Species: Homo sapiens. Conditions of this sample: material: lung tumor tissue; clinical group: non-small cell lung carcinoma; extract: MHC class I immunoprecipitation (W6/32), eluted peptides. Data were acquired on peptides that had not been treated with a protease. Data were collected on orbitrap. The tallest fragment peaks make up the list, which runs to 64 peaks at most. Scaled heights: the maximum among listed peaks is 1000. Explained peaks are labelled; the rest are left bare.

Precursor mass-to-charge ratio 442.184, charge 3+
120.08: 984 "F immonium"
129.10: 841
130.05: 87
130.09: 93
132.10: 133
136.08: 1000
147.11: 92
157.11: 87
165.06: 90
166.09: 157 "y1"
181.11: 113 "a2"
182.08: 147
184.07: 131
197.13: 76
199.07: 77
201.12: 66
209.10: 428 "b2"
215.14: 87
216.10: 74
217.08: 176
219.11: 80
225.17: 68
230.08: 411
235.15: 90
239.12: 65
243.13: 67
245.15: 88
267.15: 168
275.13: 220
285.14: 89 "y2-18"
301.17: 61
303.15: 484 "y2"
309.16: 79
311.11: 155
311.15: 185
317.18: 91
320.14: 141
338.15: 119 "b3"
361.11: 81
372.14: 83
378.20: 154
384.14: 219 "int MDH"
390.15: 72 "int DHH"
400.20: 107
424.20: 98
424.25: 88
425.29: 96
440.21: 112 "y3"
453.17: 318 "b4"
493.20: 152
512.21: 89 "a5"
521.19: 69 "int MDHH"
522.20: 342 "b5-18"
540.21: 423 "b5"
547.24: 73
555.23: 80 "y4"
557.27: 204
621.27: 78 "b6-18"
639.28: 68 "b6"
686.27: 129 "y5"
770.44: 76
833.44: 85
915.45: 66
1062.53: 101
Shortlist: {"HAEDSVMDHHF": "confident"}
Share of listed intensity explained: 40%
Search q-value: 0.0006
Source protein: SERPINE1 mRNA-binding protein 1 (SERBP1, Q8NC51)
Protein positions: 334-344
Protein's organism: Homo sapiens
Order not shown by the fragments: H1-A2